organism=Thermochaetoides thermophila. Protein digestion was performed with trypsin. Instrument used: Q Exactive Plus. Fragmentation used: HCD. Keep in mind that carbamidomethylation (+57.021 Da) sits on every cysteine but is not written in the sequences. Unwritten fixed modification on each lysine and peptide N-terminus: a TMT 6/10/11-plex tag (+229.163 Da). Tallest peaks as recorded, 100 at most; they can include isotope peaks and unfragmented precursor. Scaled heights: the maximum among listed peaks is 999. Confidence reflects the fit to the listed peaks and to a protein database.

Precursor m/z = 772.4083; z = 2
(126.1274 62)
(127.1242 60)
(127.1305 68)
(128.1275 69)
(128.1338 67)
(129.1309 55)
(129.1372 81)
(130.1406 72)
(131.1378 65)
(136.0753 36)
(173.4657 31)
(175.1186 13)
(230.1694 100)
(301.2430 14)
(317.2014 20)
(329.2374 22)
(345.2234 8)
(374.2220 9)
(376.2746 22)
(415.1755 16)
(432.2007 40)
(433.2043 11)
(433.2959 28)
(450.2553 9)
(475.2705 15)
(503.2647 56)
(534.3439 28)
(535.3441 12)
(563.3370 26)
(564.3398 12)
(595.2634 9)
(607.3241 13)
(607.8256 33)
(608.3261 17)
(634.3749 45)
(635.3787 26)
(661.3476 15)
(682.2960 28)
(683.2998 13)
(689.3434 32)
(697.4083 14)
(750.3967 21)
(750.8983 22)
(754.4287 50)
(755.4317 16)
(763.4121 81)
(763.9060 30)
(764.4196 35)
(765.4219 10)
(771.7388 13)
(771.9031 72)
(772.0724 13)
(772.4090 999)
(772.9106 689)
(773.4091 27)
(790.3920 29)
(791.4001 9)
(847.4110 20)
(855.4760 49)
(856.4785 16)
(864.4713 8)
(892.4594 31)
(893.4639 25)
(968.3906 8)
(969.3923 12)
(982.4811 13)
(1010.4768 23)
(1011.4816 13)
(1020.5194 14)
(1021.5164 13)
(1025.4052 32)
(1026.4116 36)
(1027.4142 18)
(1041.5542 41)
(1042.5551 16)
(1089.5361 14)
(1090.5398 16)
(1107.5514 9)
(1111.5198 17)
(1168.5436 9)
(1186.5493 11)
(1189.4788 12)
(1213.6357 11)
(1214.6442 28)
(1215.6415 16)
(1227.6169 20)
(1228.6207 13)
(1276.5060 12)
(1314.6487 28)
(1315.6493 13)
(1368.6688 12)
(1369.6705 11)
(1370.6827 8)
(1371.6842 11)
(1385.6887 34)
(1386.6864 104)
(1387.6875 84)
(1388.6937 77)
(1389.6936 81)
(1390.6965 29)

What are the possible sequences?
{"SGEWTGYTGK": "99%"}

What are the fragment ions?
126.1274 (reporter ion) | 127.1242 (reporter ion) | 127.1305 (reporter ion) | 128.1275 (reporter ion) | 128.1338 (reporter ion) | 129.1309 (reporter ion) | 129.1372 (reporter ion) | 130.1406 (reporter ion) | 131.1378 (reporter ion) | 136.0753 (immonium Y) | 230.1694 (cleaved tag) | 317.2014 (b1) | 374.2220 (b2) | 376.2746 (y1) | 433.2959 (y2) | 475.2705 (a3) | 503.2647 (b3) | 534.3439 (y3) | 535.3441 (y3+i) | 661.3476 (a4) | 689.3434 (b4) | 697.4083 (y4) | 754.4287 (y5) | 755.4317 (y5+i) | 772.4090 (precursor²⁺) | 772.9106 (precursor²⁺+i) | 773.4091 (precursor²⁺+2i) | 790.3920 (b5) | 791.4001 (b5+i) | 847.4110 (b6) | 855.4760 (y6) | 856.4785 (y6+i) | 982.4811 (a7) | 1010.4768 (b7) | 1011.4816 (b7+i) | 1041.5542 (y7) | 1042.5551 (y7+i) | 1111.5198 (b8) | 1168.5436 (b9) | 1227.6169 (y9) | 1228.6207 (y9+i)

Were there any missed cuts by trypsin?
Zero.

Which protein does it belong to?
Glucose-6-phosphate isomerase (CTHT_0035120, G0S6P5, Chaetomium thermophilum), residues 149 to 158.